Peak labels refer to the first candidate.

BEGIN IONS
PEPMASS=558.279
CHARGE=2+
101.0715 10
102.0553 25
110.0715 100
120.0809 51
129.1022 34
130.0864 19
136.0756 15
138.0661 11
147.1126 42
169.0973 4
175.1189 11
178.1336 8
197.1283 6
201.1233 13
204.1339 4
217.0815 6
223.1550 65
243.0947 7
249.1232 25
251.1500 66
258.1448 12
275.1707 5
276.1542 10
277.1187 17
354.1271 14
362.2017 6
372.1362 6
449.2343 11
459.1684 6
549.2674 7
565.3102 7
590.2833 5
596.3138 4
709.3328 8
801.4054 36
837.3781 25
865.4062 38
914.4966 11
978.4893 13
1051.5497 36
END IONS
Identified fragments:
147.1126 → y_1 +K
276.1542 → y_2 +E
865.4062 → y_7
978.4893 → y_8 +L
251.1500 → b_2 +HL
565.3102 → b_5 +SLN
129.1022 → y_1-18
130.0864 → y_1-17
258.1448 → y_2-18
801.4054 → y_7-64
914.4966 → y_8-64
223.1550 → a_2
549.2674 → precursor-18^2
201.1233 → internal LS
101.0715 → imm. Q
102.0553 → imm. E
110.0715 → imm. H
Assignment: HLSLNM[Oxidation]QEK
Reliability: 0.99
Chemical formula: C46H78N14O16S | Bond coverage: 5 of 8 | Neutral mass: 1114.543 Da | Stretches of unproven order: S3-N5, M6-Q7

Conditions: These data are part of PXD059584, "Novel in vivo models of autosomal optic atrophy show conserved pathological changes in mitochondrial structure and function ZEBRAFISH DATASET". The sample was prepared from Danio rerio. Conditions of this sample: material: larval heads. Proteolysis: trypsin. Data were collected on Q Exactive. Processing: isotope clusters collapsed and converted to charge 1; other peaks left as measured.